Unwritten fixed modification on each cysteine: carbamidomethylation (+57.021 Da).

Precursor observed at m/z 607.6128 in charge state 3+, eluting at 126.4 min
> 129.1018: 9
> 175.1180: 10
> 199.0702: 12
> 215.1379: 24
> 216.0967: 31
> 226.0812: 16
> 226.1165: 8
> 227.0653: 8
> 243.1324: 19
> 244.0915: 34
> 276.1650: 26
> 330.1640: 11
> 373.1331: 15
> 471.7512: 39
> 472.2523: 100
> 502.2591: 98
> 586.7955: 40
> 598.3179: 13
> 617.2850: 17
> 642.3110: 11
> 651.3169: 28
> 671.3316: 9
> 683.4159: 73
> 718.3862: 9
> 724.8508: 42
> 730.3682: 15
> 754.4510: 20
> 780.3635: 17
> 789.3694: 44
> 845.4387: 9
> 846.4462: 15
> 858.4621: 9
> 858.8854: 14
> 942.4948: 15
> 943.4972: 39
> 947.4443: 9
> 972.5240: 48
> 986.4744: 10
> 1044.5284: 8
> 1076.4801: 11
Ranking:
1. NEEFEGAADKLDPETR - high, 99%
Formula: C76H117N21O31
Precursor mass error: -3.2 ppm
Matched intensity: 48%
Bond coverage: 11 of 15
Stretches of unproven order: N1-E2, G6-A7, A8-D9, P13-E14
Annotated peaks:
mz,ion
502.26,y4
789.37,y14^2
724.85,y13^2
586.80,y11^2
244.09,b2
216.10,a2
651.32,y12^2
276.17,y2
780.36,y14-18^2
617.29,y5
226.08,b2-18
373.13,b3
730.37,y6
642.31,y12-18^2
175.12,y1
858.46,y7
227.07,b2-17
1044.53,y9

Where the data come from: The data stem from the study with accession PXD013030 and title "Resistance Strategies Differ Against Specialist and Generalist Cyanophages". Proteins extracted in 2% SDC with sonication, reduced, alkylated and digested twice with trypsin, desalted on C18 tips; label-free reverse-phase nanoLC (180 min gradient) on a Q Exactive Plus, positive mode, top-10 HCD. Proteolysis: trypsin. Frag. method: HCD.